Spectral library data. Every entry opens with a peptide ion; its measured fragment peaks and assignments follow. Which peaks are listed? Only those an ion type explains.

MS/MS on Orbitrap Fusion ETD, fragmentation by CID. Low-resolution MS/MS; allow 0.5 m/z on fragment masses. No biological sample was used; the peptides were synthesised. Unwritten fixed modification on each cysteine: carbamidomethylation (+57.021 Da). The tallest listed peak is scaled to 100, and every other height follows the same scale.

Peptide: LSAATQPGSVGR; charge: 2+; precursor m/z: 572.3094
563.3,100 parent-H2O^2+
554.2,41 b6-H2O
555.2,19 b6-H2O isotope
801.4,9 y8
544.3,8 a6
700.4,8 y7
426.2,5 b5-H2O
701.3,3 y7 isotope
343.2,3 b4
872.4,3 y9
475.2,3 y5
444.2,3 b5
943.6,3 y10
Chance of being right: 99%

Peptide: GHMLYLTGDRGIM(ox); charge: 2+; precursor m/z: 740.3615
731.1,100 parent-H2O^2+
715.5,25 b6
664.3,24 y6
658.1,24 b12^2+
765.4,23 y7
712.2,22 y12^2+
1041.4,21 y9
602.2,20 b5
878.5,18 y8
697.4,17 b6-H2O
326.2,16 b3
1154.6,14 y10
1285.6,14 y11
647.4,14 y6-NH3
643.6,13 y11^2+
816.3,12 b7
607.4,10 y5
Chance of being right: 99%

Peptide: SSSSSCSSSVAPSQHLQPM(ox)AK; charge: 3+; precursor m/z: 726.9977
577.0,100 y10^2+
872.6,91 y16^2+
669.3,67 y19^3+
612.4,62 y11^2+
959.7,57 y18^2+
705.6,54 y13^2+
792.7,53 y15^2+
749.1,49 y14^2+
1003.1,41 y19^2+
915.9,39 y17^2+
703.3,18 y6
661.7,17 y12^2+ or b14-H2O^2+
1027.4,13 b11
462.3,12 y4
698.2,11 y20^3+
640.1,10 y18^3+
956.3,8 b10
1152.6,6 y10
840.4,6 y7
686.4,6 y6-NH3
1009.4,6 b11-H2O
1153.6,6 y10 isotope
Chance of being right: 99%

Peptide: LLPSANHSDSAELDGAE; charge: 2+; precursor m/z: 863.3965
750.4,100 y15^2+
790.0,51 b16^2+
854.5,28 parent-H2O^2+
733.4,27 b7
1222.6,19 b12
1335.6,19 b13
725.9,18 b14^2+
754.5,17 b15^2+
780.9,12 b16-H2O^2+
1093.5,11 b11
741.3,10 y15-H2O^2+
1450.8,9 b14
633.3,7 y6
504.3,6 y5
391.1,6 y4
1499.6,6 y15
1336.6,5 b13 isotope
935.5,5 b9
1223.6,4 b12 isotope
1022.5,4 b10
791.3,4 y8
Chance of being right: 99%

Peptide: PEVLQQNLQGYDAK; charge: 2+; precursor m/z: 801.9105
792.6,100 parent-H2O^2+
1164.5,94 y10
553.3,91 y5
1036.5,86 y9
1277.6,72 y11
908.5,70 y8
1385.7,56 b12
326.2,49 b3
681.3,41 y6
664.3,39 y6-NH3
1050.5,34 b9
922.5,33 b8
695.4,29 b6
1376.7,27 y12
439.2,26 b4
567.3,25 b5
1033.5,24 b9-NH3
1270.6,24 b11
333.1,22 y3
1165.6,19 y10 isotope
909.5,19 y8 isotope
1278.7,18 y11 isotope
905.5,18 b8-NH3
1037.5,18 y9 isotope
689.0,17 y12^2+
1051.5,17 b9 isotope
1377.7,14 y12 isotope
678.4,14 b6-NH3
1018.4,14 y9-H2O
496.2,14 y4
Chance of being right: 99%